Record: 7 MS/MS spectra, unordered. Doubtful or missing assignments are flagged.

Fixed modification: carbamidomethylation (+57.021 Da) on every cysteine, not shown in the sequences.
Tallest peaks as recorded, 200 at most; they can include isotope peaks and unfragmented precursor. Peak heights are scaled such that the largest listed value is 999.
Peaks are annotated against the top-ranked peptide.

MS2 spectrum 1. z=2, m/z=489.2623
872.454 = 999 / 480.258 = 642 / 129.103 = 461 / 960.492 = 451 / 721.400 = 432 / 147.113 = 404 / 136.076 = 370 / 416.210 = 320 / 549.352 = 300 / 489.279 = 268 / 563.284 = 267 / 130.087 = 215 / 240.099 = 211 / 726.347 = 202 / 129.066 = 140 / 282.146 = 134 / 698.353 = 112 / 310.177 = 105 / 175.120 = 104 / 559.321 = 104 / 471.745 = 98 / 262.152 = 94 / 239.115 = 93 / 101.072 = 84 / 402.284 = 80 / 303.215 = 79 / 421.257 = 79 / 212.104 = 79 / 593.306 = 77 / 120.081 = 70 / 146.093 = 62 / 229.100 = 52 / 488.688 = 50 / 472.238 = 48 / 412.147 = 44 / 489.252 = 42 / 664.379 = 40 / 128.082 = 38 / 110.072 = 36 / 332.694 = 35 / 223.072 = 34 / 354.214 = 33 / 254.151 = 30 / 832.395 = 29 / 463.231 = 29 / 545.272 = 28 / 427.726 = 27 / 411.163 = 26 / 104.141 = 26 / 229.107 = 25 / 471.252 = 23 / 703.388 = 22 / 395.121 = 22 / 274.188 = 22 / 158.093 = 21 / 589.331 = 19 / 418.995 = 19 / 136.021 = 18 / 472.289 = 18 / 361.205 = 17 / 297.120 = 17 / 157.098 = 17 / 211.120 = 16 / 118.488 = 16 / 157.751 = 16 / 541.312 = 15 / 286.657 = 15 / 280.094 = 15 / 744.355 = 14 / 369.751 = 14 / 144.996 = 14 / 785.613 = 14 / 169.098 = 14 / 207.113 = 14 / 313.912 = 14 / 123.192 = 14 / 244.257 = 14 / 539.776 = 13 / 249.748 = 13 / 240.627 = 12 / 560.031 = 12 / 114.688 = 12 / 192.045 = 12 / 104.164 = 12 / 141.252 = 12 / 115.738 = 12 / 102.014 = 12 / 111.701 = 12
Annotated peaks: y1 +K at 147.113, y2 +R at 303.215, y3 +V at 402.284, y4 +F at 549.352, y5 +D at 664.379, y5 2+ at 332.694, y6 +G at 721.400, y6 2+ at 361.205, b7 2+ at 416.210, y1-H2O at 129.103, y1-NH3 at 130.087, y6-H2O at 703.388, b2-H2O at 239.115, b2-NH3 at 240.099, b3-NH3 at 297.120, b4-H2O at 411.163, b4-NH3 at 412.147, a1 at 101.072, precursor-H2O 2+ at 480.258, immonium F at 120.081
Sequence: QQGDFVRK (confidence 99%)
Formula: C42H68N14O13
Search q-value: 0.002

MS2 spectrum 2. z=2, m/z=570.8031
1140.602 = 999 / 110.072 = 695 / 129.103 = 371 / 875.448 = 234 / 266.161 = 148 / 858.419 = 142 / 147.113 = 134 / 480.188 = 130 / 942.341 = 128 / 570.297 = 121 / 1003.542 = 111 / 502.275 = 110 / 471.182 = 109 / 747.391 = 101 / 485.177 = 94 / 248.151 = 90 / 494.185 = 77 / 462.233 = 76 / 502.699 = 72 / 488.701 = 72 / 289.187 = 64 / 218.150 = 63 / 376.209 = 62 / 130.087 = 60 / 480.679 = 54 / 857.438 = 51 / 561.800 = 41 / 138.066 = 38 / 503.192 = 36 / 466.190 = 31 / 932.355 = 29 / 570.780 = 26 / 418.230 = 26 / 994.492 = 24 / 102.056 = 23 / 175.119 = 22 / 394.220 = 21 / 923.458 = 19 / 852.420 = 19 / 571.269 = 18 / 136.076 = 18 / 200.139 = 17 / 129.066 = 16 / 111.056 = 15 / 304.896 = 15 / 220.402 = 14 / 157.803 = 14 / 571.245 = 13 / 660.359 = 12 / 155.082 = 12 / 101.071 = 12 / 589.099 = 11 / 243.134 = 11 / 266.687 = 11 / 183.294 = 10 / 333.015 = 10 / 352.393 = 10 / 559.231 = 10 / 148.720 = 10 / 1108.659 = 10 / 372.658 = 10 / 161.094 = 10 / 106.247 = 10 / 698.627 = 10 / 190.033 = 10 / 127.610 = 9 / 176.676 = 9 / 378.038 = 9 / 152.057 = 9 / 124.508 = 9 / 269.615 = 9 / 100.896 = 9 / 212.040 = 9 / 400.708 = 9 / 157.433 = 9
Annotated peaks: y1 +K at 147.113, y2 +A at 218.150, y3 +A at 289.187, y4 +E at 418.230, y6 +LE at 660.359, y7 +S at 747.391, y8 +Q at 875.448, y9 +K at 1003.542, y9 2+ at 502.275, b2 +HK at 266.161, b3 +Q at 394.220, b7 at 852.420, b8 +A at 923.458, b8 2+ at 462.233, b9 +A at 994.492, y1-H2O at 129.103, y1-NH3 at 130.087, y2-H2O at 200.139, y8-H2O at 857.438, y8-NH3 at 858.419, b2-H2O at 248.151, b3-H2O at 376.209, precursor-H2O 2+ at 561.800, precursor at 1140.602, internal LE at 243.134, immonium Q at 101.071, immonium E at 102.056, immonium H at 110.072
Sequence: HKQSLEEAAK (confidence 99%)
Formula: C48H81N15O17
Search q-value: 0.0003

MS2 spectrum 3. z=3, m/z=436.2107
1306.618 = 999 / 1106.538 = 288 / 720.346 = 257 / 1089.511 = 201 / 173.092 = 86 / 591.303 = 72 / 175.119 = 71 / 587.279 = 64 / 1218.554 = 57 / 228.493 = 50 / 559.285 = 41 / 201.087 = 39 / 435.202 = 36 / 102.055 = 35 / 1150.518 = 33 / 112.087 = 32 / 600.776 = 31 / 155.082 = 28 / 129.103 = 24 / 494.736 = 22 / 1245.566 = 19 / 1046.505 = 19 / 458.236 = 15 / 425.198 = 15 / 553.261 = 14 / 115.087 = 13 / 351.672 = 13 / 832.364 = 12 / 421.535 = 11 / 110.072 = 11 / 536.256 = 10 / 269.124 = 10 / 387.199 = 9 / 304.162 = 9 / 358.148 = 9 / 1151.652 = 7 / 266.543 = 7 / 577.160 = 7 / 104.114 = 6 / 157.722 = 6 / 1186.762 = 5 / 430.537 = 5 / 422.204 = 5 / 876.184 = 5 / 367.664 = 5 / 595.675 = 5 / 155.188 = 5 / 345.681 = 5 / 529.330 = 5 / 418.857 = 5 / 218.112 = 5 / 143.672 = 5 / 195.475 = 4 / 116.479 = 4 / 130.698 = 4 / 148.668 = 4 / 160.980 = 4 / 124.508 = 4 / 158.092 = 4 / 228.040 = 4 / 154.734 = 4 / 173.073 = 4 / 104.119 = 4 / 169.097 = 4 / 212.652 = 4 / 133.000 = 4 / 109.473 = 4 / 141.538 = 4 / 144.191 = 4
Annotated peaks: y1 +R at 175.119, y2 +E at 304.162, y4 +RM at 591.303, y5 +E at 720.346, y6 2+ +E at 425.198, y8 +TR at 1106.538, b2 +AE at 201.087, b4 +TR at 458.236, b5 +E at 587.279, y1-NH3 at 158.092, y5-H2O 2+ at 351.672, y6-NH3 at 832.364, y7-NH3 2+ at 494.736, y8-NH3 at 1089.511, y9-NH3 at 1218.554, a2 at 173.092, a5 at 559.285, precursor-NH3 3+ at 430.537, precursor at 1306.618, internal ETR at 387.199, immonium E at 102.055, immonium R-NH3 at 112.087
Sequence: AETREERMER (confidence 99%)
Formula: C50H87N19O20S
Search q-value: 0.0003

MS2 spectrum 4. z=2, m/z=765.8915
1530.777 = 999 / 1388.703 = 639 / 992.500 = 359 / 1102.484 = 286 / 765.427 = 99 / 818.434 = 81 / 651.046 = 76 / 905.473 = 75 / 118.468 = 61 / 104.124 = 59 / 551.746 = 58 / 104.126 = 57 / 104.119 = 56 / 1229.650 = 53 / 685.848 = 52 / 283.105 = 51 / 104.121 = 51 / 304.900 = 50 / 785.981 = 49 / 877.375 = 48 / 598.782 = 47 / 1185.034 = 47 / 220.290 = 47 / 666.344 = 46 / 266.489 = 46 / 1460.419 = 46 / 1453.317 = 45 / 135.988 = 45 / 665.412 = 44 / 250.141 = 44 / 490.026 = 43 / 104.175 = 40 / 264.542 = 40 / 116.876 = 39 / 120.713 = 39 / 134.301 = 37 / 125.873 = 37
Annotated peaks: y7 at 818.434, y8 +S at 905.473, y9 +S at 992.500, precursor at 1530.777
Sequence: TRPSPSSVDQESLK (confidence 60%); else something else (confidence 40%)

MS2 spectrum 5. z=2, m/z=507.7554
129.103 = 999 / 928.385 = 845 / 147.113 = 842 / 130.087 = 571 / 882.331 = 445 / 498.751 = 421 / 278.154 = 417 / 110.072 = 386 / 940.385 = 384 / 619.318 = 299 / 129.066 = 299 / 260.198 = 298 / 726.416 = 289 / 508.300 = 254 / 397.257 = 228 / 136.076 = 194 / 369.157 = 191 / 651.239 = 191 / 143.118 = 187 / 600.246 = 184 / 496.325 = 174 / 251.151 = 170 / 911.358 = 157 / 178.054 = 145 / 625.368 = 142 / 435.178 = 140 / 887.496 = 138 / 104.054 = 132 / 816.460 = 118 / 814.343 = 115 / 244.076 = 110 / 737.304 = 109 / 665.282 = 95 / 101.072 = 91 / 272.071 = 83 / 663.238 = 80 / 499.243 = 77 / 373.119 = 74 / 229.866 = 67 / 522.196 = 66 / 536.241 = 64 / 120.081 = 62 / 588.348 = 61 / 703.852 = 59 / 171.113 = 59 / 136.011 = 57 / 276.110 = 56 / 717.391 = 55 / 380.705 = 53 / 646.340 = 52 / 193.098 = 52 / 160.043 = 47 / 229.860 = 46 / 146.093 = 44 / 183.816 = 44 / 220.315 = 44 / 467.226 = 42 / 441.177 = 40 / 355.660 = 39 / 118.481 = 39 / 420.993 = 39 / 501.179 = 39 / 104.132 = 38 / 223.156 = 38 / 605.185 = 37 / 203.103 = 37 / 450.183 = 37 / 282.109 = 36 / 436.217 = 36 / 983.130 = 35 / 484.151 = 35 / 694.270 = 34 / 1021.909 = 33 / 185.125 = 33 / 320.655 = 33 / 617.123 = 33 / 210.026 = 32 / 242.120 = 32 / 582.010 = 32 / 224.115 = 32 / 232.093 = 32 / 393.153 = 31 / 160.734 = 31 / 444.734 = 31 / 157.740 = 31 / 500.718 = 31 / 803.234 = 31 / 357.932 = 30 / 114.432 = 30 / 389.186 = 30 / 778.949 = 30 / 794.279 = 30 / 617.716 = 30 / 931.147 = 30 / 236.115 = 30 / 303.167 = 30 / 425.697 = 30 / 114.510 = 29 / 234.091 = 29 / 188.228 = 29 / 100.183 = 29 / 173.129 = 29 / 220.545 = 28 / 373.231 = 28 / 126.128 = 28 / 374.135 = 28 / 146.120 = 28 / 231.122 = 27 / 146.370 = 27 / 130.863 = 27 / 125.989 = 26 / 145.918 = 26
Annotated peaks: y1 +K at 147.113, y2 +L at 260.198, y3 +H at 397.257, y4 +V at 496.325, y5 +E at 625.368, y6 +T at 726.416, y1-H2O at 129.103, y1-NH3 at 130.087, b2-NH3 at 272.071, b3-NH3 at 373.119, b4-H2O at 501.179, b5-H2O at 600.246, b6-H2O at 737.304, b6-H2O 2+ at 369.157, b7-H2O 2+ at 425.697, a1 at 101.072, precursor-H2O 2+ at 498.751, precursor-NH3 2+ at 499.243, internal TEVH at 467.226, immonium H at 110.072
Sequence: QCTEVHLK (confidence 99%)
Formula: C42H71N13O14S
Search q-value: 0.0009

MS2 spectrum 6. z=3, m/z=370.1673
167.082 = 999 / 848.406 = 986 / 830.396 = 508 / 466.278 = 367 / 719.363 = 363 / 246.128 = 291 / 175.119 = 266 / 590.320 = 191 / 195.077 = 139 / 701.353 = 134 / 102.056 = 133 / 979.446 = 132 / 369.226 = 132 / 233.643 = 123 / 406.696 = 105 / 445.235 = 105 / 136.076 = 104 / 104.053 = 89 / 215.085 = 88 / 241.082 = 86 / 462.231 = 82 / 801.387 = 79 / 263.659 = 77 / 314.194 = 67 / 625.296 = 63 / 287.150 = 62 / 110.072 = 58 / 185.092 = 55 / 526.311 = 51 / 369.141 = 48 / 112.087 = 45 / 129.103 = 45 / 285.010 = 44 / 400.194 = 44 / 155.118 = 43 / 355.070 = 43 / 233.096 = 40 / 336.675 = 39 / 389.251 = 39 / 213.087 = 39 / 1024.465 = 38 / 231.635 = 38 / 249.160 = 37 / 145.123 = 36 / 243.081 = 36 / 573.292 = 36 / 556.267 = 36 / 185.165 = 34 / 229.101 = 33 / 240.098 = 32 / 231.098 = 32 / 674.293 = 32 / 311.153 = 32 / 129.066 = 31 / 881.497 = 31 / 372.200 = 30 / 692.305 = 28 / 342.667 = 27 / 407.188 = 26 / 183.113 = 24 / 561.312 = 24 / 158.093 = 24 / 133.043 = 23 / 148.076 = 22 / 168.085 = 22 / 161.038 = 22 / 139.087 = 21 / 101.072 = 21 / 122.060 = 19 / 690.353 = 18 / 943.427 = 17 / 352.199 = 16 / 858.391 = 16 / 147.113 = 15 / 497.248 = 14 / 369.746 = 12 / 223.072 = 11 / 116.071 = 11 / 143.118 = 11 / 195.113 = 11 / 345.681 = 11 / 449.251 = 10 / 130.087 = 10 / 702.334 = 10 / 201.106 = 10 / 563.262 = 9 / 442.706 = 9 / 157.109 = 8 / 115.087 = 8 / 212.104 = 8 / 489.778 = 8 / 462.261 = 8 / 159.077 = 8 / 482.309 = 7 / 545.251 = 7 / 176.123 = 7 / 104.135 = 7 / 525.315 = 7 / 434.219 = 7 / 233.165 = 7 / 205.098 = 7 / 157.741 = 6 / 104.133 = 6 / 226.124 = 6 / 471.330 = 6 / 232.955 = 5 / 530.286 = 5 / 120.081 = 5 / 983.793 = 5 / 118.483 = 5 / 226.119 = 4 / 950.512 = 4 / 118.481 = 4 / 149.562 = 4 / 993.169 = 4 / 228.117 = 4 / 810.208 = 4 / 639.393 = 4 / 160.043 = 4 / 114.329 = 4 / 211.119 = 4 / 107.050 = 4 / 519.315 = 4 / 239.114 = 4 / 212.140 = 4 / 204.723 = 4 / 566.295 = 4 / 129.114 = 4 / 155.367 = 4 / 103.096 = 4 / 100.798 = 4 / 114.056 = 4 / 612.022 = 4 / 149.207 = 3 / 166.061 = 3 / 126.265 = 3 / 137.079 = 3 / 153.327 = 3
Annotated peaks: y1 +R at 175.119, y3 +MR at 462.261, y3 2+ at 231.635, y4 +Q at 590.320, y5 +E at 719.363, y6 +E at 848.406, y7 +M at 979.446, y1-H2O at 157.109, y1-NH3 at 158.093, y2-NH3 at 314.194, y3-NH3 at 445.235, y4-NH3 at 573.292, y4-NH3 2+ at 287.150, y5-H2O at 701.353, y5-NH3 at 702.334, y6-H2O at 830.396, b2-H2O at 243.081, a1 at 102.056, a2 at 233.096, internal EQMR at 545.251, immonium Q at 101.072, immonium M at 104.053, immonium R-NH3 at 112.087, immonium R at 129.114, y1 13C at 176.123
Sequence: EMEEQMRR (confidence 99%)
Formula: C42H73N15O16S2
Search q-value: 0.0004

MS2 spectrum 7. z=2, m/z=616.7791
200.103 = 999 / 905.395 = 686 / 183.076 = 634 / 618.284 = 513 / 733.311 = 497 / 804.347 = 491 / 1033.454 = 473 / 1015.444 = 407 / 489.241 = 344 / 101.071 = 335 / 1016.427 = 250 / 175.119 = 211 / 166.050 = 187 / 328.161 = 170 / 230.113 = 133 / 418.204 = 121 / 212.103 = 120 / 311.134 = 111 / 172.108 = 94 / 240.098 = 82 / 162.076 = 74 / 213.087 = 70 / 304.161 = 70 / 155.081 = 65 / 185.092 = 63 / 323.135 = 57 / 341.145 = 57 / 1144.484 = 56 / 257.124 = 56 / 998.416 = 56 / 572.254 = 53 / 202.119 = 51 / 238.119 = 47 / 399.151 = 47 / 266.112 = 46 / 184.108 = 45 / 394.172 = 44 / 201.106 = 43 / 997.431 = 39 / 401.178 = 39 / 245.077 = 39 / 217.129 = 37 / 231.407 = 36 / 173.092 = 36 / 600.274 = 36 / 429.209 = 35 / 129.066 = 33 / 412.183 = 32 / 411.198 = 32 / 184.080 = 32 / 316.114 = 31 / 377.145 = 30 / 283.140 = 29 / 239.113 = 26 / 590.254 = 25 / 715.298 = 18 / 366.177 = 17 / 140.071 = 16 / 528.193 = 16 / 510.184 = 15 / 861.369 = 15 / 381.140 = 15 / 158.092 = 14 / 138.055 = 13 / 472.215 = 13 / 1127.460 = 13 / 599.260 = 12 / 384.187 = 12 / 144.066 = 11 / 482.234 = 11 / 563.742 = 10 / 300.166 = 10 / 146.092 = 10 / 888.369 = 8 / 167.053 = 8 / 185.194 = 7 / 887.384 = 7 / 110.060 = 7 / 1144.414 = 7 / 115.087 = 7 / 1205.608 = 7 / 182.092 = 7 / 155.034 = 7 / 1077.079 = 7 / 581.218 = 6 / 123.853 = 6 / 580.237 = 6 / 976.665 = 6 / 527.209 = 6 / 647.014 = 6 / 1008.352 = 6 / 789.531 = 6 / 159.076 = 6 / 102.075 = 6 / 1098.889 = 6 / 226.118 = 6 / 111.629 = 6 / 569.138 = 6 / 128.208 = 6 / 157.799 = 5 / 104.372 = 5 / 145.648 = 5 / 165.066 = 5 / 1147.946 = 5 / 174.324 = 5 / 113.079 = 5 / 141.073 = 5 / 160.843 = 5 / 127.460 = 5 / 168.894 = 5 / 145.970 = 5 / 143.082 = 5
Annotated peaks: y1 +R at 175.119, y5 at 590.254, y10 at 1033.454, b2 +AQ at 200.103, b3 +G at 257.124, y1-NH3 at 158.092, y8-H2O at 861.369, y10-H2O at 1015.444, y10-NH3 at 1016.427, y11-NH3 at 1144.484, y11-H2O 2+ at 572.254, b2-H2O at 182.092, b2-NH3 at 183.076, b3-H2O at 239.113, b3-NH3 at 240.098, a2 at 172.108, internal GP at 155.081, internal PS at 185.092, internal ED at 245.077, internal QGP at 283.140, immonium Q at 101.071, immonium Q 13C at 102.075, b2-NH3 13C at 184.080, b2 13C at 201.106
Sequence: AQGPSTTEDNGR (confidence 90%)
Formula: C47H77N17O22
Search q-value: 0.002

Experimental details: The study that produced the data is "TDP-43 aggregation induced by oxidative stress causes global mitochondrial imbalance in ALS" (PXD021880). In terms of species, the sample is from Mus musculus. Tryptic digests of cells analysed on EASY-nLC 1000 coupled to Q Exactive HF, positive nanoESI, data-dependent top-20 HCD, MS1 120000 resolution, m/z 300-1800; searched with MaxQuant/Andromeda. The protein sample was treated with trypsin for digestion. The data come from Q Exactive HF. Peaks come from MaxQuant's processed lists, in which most multiply charged fragments are given as 1+.